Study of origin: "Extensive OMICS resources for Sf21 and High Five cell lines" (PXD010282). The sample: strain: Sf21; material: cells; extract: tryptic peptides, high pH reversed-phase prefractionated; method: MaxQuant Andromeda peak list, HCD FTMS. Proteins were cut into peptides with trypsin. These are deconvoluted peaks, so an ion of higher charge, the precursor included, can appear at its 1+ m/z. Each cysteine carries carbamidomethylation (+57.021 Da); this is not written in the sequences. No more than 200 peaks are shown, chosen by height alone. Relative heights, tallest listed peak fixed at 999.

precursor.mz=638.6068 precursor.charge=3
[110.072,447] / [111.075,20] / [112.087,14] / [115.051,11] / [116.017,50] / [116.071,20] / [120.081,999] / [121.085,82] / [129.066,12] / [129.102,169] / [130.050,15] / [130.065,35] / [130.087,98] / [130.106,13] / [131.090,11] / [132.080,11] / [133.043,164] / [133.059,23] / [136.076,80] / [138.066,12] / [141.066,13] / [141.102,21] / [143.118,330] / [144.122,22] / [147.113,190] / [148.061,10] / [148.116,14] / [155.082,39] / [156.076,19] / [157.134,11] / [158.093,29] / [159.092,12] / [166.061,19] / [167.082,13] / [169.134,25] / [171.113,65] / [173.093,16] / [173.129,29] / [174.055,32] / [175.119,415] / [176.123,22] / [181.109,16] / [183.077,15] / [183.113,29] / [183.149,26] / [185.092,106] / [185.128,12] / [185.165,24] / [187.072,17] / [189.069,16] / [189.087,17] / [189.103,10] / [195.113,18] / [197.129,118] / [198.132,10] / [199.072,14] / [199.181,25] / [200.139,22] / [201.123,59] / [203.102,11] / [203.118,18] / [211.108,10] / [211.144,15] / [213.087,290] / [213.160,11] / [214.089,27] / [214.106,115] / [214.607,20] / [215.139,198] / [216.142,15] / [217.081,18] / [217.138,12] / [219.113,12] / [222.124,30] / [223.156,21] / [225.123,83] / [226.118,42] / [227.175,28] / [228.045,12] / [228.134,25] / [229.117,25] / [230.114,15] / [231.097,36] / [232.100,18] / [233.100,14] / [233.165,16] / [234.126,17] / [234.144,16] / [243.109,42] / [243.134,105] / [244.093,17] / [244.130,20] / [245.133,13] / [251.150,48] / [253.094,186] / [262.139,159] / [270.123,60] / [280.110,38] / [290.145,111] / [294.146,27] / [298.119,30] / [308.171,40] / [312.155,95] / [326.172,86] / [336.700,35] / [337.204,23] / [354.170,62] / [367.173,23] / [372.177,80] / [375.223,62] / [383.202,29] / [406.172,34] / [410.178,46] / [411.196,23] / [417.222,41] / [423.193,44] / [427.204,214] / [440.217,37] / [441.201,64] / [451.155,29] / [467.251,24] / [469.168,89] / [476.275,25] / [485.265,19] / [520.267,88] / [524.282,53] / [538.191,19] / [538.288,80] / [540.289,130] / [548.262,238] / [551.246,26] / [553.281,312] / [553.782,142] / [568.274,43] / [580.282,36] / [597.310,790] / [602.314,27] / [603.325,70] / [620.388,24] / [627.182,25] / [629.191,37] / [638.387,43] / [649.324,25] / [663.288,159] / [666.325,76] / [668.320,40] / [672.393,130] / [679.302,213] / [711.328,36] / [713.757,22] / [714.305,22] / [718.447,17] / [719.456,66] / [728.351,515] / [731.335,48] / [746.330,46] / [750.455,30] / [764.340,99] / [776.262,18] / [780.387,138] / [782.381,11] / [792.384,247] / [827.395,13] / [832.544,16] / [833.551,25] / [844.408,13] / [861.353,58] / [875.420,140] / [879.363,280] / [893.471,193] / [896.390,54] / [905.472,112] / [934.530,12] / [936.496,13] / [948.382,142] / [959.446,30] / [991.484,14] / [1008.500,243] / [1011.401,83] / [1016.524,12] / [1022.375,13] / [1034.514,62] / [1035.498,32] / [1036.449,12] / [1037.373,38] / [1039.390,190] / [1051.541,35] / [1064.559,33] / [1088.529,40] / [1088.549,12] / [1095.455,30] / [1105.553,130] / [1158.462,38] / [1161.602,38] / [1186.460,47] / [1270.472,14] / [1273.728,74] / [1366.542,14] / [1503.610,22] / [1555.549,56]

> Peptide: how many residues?
Length: 15 residues.

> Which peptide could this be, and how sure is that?
(-17.03)-QWIHDTDCFMGLHDR
Certainty: 99%

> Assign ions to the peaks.
- 175.119: y1 +R
- 290.145: y2 +D
- 427.204: y3 +H
- 214.106: y3++
- 540.289: y4 +L
- 597.310: y5 +G
- 728.351: y6 +M
- 875.420: y7 +F
- 1366.542: y11
- 1503.610: y12 +H
- 298.119: b2 +(-17.03)-QW
- 548.262: b4 +IH
- 663.288: b5 +D
- 764.340: b6 +T
- 879.363: b7 +D
- 1039.390: b8 +C
- 1186.460: b9 +F
- 158.093: y1-NH3
- 410.178: y3-NH3
- 580.282: y5-NH3
- 711.328: y6-NH3
- 280.110: b2-H2O
- 746.330: b6-H2O
- 861.353: b7-H2O
- 1022.375: b8-NH3
- 270.123: a2
- 520.267: a4
- 1011.401: a8
- 1158.462: a9
- 143.118: internal GL-CO
- 171.113: internal GL
- 189.069: internal MG
- 189.087: internal DT-CO
- 199.072: internal DT-H2O
- 217.081: internal DT
- 223.156: internal IH-CO
- 251.150: internal IH
- 253.094: internal HD
- 308.171: internal GLH
- 469.168: internal HDTD
- 110.072: imm. H
- 112.087: imm. R-NH3
- 120.081: imm. F
- 133.043: imm. C(cam)
- 159.092: imm. W
- 111.075: imm. H M+1
- 121.085: imm. F M+1
- 144.122: internal GL-CO M+1
- 176.123: y1 M+1
- 214.607: y3++ M+1

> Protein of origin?
Importin-7 isoform X1 (LOC118279335, A0A9R0DII1, Spodoptera frugiperda), residues 818 to 832; number of other genes with the same peptide: 1.

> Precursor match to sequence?
The computed m/z is 638.6068; the error is therefore 0.0 ppm.